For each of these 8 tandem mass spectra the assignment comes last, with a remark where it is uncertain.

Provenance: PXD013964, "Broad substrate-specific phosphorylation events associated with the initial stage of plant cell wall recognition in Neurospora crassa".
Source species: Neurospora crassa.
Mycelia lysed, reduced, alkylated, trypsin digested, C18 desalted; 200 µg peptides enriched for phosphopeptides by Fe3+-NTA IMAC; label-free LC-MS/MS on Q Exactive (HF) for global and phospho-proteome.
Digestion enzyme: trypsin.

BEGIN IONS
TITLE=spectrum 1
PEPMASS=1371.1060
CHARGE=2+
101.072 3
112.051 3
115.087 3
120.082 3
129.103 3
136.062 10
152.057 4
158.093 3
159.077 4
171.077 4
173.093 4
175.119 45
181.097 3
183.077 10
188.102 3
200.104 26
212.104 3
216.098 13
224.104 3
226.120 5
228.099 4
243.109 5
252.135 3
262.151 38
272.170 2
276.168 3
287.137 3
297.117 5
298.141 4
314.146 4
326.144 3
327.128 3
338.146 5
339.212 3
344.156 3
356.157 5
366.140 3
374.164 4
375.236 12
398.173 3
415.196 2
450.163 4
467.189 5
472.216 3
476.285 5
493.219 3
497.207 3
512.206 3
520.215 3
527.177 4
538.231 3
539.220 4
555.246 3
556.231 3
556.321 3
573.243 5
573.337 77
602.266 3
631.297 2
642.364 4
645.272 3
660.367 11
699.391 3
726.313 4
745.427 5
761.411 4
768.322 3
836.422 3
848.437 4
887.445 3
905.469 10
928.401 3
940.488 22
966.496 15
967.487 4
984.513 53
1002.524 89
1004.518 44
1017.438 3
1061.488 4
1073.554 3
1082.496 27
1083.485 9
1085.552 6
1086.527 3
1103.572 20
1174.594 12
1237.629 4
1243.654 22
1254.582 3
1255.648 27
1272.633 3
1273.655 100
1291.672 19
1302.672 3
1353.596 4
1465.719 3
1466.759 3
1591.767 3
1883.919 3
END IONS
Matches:
- AQNTGTSTGSFGS(+79.97)GSFATPGSTSPTLSR [less likely, 35%]
- AQNTGTSTGS(+79.97)FGSGSFATPGSTSPTLSR [less likely, 30%]
- AQNTGTSTGSFGSGS(+79.97)FATPGSTSPTLSR [less likely, 10%]
- AQNTGTS(+79.97)TGSFGSGSFATPGSTSPTLSR [less likely, 10%]
Annotation (best match): 1002.524 is y10 | 573.337 is y5 | 984.513 is y10-H2O | 175.119 is y1 | 262.151 is y2 | 200.104 is b2 | 1103.572 is y11 | 216.098 is internal-NT | 1174.594 is y12 | 375.236 is y3 | 660.367 is y6 | 905.469 is y9 | 183.077 is b2-NH3 | 1085.552 is y11-H2O | 297.117 is b3-NH3 | 243.109 is internal-QN | 476.285 is y4 | 642.364 is y6-H2O | 761.411 is y7 | 374.164 is internal-NTGT | 314.146 is b3 | 159.077 is internal-TG | 848.437 is y8 | 173.093 is internal-AT | 120.082 is imm F | 555.246 is b6-H2O | 1591.767 is y17-H3PO4 | 1086.527 is y11-NH3 | 472.216 is b5 | 1465.719 is y15 | 556.231 is b6-NH3 | 344.156 is internal-QNT | 188.102 is internal-NT-CO | 887.445 is y9-H2O | 158.093 is y1-NH3 | 101.072 is imm Q | 326.144 is internal-QNT-H2O | 398.173 is b4-NH3 | 415.196 is b4

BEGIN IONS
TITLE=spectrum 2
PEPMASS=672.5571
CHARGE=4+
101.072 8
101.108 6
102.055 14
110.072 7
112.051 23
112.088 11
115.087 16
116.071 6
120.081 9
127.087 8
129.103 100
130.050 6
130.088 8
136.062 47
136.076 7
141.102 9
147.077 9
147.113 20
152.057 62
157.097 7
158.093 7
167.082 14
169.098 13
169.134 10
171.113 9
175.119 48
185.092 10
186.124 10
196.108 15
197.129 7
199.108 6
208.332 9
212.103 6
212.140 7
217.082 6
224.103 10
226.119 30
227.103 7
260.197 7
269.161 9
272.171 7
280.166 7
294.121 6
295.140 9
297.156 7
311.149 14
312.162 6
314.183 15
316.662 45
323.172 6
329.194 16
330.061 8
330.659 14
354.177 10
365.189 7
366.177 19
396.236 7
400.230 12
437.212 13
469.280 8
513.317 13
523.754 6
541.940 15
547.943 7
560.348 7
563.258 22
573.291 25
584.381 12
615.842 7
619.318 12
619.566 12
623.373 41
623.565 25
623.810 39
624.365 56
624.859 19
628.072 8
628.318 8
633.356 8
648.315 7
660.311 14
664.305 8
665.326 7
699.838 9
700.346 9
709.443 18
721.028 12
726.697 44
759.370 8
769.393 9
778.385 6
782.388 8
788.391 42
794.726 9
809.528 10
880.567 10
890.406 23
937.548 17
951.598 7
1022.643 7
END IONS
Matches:
- KGGAPS(+79.97)LAADSRPSS(+79.97)VRPEAAMSER [less likely, 30%]
- KGGAPS(+79.97)LAADS(+79.97)RPSSVRPEAAMSER [less likely, 20%]
- KGGAPS(+79.97)LAADSRPS(+79.97)SVRPEAAMSER [less likely, 20%]
- KGGAPSLAADS(+79.97)RPSS(+79.97)VRPEAAMSER [less likely, 10%]
Annotation (best match): 175.119 is y1 | 226.119 is b3-NH3 | 573.291 is y10²⁺ | 890.406 is y8 | 314.183 is b4 | 102.055 is imm E | 169.098 is b2-NH3 | 112.088 is imm R-NH3 | 186.124 is b2 | 700.346 is y13-H3PO4²⁺ iso1 | 699.838 is y13-H3PO4²⁺ | 664.305 is y6 | 158.093 is y1-NH3 | 297.156 is b4-NH3 | 101.108 is a1 | 523.754 is y9²⁺

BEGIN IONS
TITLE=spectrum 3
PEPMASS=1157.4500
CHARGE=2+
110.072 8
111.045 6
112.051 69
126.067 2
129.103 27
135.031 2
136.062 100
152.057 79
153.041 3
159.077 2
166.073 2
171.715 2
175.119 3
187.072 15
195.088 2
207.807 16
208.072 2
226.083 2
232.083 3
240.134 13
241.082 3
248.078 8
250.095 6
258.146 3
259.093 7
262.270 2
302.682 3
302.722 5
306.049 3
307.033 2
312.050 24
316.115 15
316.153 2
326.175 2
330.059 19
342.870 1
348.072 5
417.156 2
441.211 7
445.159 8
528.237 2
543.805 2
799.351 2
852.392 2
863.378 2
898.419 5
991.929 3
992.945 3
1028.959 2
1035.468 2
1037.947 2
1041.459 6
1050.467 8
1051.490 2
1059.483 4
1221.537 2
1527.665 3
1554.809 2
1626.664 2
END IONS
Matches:
- DAEEKPEVHS(+79.97)GSATTS(+79.97)SHGEV [less likely, 20%]
- DAEEKPEVHS(+79.97)GS(+79.97)ATTSSHGEV [less likely, 10%]
- DAEEKPEVHS(+79.97)GSAT(+79.97)TSSHGEV [less likely, 10%]
- DAEEKPEVHS(+79.97)GSATT(+79.97)SSHGEV [less likely, 10%]
Annotation (best match): 187.072 is b2 | 316.115 is b3 | 445.159 is b4 | 110.072 is imm H | 441.211 is y4 | 898.419 is b8 | 799.351 is b7 | 159.077 is a2

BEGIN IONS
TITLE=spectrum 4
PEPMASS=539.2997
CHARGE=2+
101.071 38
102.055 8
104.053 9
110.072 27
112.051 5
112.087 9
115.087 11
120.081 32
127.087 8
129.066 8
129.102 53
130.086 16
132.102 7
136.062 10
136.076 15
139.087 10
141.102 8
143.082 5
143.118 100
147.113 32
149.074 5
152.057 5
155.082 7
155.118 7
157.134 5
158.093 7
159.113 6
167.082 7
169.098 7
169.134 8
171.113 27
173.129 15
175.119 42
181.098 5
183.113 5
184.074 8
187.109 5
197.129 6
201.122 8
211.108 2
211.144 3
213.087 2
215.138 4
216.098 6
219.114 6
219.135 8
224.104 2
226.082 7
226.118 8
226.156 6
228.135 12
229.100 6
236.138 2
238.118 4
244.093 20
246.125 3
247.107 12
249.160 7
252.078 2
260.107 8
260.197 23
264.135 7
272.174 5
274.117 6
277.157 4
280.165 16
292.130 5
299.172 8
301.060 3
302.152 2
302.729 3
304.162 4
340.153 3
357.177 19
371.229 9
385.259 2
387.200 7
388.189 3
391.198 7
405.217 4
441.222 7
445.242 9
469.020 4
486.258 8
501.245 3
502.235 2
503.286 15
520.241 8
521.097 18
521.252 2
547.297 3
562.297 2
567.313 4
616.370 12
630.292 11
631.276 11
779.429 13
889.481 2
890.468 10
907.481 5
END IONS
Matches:
- AVQYLNEIK [almost certain, 99%]
Annotation: 143.118 is a2 | 129.102 is y1-H2O | 101.071 is imm Q | 147.113 is y1 | 171.113 is b2 | 260.197 is y2 | 357.177 is internal-LNE | 130.086 is y1-NH3 | 136.076 is imm Y | 503.286 is y4 | 779.429 is y6 | 616.370 is y5 | 890.468 is y7-NH3 | 371.229 is y3-H2O | 445.242 is y7-H2O²⁺ | 102.055 is imm E | 299.172 is b3 | 486.258 is y4-NH3 | 520.241 is internal-YLNE | 391.198 is internal-VQY | 907.481 is y7 | 405.217 is internal-QYL | 889.481 is y7-H2O

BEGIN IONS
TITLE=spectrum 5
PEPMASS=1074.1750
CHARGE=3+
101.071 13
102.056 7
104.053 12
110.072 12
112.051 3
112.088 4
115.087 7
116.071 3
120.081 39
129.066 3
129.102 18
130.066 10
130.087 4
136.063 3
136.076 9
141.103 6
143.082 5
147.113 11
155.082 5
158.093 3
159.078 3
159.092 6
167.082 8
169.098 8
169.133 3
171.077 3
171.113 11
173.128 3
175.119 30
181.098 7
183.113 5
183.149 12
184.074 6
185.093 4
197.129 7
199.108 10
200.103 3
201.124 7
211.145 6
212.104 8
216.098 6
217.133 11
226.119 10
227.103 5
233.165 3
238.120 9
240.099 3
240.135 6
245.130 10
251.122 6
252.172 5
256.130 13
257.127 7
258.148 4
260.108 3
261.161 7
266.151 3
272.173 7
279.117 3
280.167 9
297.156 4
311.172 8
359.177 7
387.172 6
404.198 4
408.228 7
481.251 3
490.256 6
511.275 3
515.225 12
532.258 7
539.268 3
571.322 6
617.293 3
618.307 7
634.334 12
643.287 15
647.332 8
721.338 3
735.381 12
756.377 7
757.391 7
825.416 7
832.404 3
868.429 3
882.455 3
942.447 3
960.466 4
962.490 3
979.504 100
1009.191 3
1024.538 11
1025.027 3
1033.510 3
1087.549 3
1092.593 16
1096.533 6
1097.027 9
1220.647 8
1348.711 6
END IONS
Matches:
- MFS(+79.97)GIGTGVGAMSPIPTGMQQLPFTGASLMR [about even, 45%]
- MFSGIGTGVGAMS(+79.97)PIPTGMQQLPFTGASLMR [less likely, 25%]
- MFSGIGT(+79.97)GVGAMSPIPTGMQQLPFTGASLMR [less likely, 15%]
- MFSGIGTGVGAMSPIPT(+79.97)GMQQLPFTGASLMR [less likely, 5%]
Annotation (best match): 979.504 is y9 | 120.081 is imm F | 175.119 is y1 | 1092.593 is y10 | 643.287 is internal-PTGMQQ | 101.071 is imm Q | 256.130 is internal-PTG | 634.334 is y6 | 104.053 is imm M | 735.381 is y7 | 515.225 is internal-PTGMQ | 245.130 is y4-NH3²⁺ | 238.120 is internal-PTG-H2O | 1220.647 is y11 | 359.177 is internal-VGAM | 251.122 is a2 | 387.172 is internal-AMSP | 1348.711 is y12 | 490.256 is y9²⁺ | 216.098 is internal-GTG | 112.088 is imm R-NH3 | 960.466 is b11-H3PO4 | 832.404 is b9-H3PO4 | 158.093 is y1-NH3 | 882.455 is y8 | 260.108 is internal-GAM | 481.251 is y9-H2O²⁺ | 279.117 is b2

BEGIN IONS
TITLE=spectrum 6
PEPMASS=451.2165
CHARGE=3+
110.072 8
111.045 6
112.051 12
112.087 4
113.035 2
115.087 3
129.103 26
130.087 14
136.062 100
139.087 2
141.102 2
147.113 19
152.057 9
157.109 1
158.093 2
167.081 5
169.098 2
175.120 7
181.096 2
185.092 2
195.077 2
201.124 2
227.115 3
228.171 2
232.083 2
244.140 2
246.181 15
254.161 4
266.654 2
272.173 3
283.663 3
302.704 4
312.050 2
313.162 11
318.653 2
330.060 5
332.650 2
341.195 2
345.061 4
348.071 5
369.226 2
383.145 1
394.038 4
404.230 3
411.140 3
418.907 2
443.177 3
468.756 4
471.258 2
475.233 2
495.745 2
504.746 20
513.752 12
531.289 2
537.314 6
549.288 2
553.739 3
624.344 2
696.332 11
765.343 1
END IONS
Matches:
- SRS(+79.97)PRPETDVK [almost certain, 98%]
Annotation: 129.103 is y1-H2O | 504.746 is b9-H3PO4²⁺ | 147.113 is y1 | 246.181 is y2 | 130.087 is y1-NH3 | 313.162 is b3-H3PO4 | 696.332 is internal-PRPETD | 112.087 is imm R-NH3 | 443.177 is internal-PETD | 227.115 is b2-NH3 | 411.140 is b3 | 553.739 is b9²⁺ | 283.663 is b5-H3PO4²⁺ | 471.258 is y8²⁺ | 228.171 is y2-H2O | 332.650 is b5²⁺ | 244.140 is b2 | 383.145 is a3

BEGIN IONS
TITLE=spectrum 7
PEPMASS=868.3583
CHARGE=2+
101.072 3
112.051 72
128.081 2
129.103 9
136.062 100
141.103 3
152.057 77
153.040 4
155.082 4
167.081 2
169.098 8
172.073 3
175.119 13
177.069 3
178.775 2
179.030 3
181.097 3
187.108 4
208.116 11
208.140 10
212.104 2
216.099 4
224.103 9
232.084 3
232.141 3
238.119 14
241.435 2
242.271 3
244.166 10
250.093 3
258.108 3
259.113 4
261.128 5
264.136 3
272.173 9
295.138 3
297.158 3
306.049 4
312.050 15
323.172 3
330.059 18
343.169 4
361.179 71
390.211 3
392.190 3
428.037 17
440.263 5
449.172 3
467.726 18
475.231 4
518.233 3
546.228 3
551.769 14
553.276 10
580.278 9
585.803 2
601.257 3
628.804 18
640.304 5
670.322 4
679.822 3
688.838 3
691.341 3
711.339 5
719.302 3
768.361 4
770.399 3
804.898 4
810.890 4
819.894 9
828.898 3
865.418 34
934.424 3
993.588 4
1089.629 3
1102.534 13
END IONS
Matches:
- IST(+79.97)PGPAS(+79.97)PGASYSAGR [more likely than not, 75%]
- IS(+79.97)TPGPAS(+79.97)PGASYSAGR [less likely, 20%]
Annotation (best match): 865.418 is y9 | 467.726 is y10-H3PO4²⁺ | 628.804 is y14-H3PO4²⁺ | 551.769 is y12-H3PO4²⁺ | 175.119 is y1 | 1102.534 is y12-H3PO4 | 553.276 is y5 | 580.278 is y13-H3PO4²⁺ | 640.304 is y6 | 711.339 is y7 | 768.361 is y8 | 216.099 is internal-GAS | 934.424 is y10-H3PO4 | 719.302 is y15-H3PO4²⁺ | 390.211 is y4 | 232.141 is y2 | 323.172 is internal-PGPA

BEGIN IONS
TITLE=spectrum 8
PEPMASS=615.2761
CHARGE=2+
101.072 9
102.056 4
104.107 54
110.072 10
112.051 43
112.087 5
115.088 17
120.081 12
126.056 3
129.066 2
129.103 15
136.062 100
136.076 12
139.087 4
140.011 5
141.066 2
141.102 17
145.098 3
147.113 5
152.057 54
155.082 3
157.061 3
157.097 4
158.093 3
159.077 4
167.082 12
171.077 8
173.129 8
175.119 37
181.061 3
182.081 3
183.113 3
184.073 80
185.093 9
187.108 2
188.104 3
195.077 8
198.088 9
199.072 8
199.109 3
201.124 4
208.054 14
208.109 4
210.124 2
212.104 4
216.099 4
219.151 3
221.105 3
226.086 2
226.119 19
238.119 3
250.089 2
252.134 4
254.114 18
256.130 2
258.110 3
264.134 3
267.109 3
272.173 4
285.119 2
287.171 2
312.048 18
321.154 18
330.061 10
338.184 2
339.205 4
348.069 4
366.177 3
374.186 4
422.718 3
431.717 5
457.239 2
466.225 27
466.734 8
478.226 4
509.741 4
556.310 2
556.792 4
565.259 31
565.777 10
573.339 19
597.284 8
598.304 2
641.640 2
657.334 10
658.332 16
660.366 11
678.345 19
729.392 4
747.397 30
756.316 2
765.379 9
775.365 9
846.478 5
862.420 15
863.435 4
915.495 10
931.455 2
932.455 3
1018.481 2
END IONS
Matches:
- LSS(+79.97)PSLSSSER [almost certain, 98%]
Annotation: 175.119 is y1 | 565.259 is y5 | 466.225 is y9-H3PO4²⁺ | 678.345 is y6 | 862.420 is y8 | 765.379 is y7 | 173.129 is a2 | 112.087 is imm R-NH3 | 431.717 is y8²⁺ | 201.124 is b2 | 478.226 is y4 | 374.186 is y7-H2O²⁺ | 102.056 is imm E | 509.741 is y10-H3PO4²⁺ | 183.113 is b2-H2O | 158.093 is y1-NH3 | 932.455 is y9-H3PO4 iso1 | 1018.481 is y10-H3PO4 | 931.455 is y9-H3PO4